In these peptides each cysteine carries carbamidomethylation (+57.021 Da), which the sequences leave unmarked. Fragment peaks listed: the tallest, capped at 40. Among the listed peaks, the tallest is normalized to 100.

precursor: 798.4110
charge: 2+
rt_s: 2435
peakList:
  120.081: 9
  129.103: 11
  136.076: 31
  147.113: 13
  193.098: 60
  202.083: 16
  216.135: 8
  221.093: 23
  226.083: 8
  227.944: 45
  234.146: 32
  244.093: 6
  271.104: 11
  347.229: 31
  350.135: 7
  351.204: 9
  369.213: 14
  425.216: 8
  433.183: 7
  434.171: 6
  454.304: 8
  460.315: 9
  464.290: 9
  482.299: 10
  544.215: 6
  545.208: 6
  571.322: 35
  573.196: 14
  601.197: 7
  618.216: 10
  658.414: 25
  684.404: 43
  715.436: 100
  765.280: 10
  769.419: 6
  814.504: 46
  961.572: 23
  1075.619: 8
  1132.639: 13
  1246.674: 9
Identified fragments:
  120.08 Imm-F
  129.10 y1-H2O
  136.08 Imm-Y
  147.11 y1
  193.10 a2
  216.14 y2-H2O
  221.09 b2
  226.08 internal EN-H2O
  234.15 y2
  244.09 internal EN
  347.23 y3
  350.14 b3
  369.21 internal GPTI
  433.18 internal NGNF
  460.32 y4
  618.22 b6-NH3
  658.41 y6
  715.44 y7
  765.28 b7-NH3
  814.50 y8
  961.57 y9
  1075.62 y10
  1132.64 y11
  1246.67 y12
Call: GYENGNFVGPTIISK [very strong]
Formula: C72H110N18O23 | Monoisotopic mass: 1594.7991 Da | Precursor error: +5.2 ppm | Intensity explained: 68% | Neutral mass: 1594.807 Da | Residues the ladder does not order: G1-Y2, P10-T11

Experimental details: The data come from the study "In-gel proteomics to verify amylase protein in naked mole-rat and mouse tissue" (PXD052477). Species in the dataset: Mus musculus and Heterocephalus glaber. Conditions of this sample: extract: in-gel tryptic digest. The proteins were cleaved with trypsin. Recorded with HCD fragmentation (instrument: Orbitrap Exploris 480).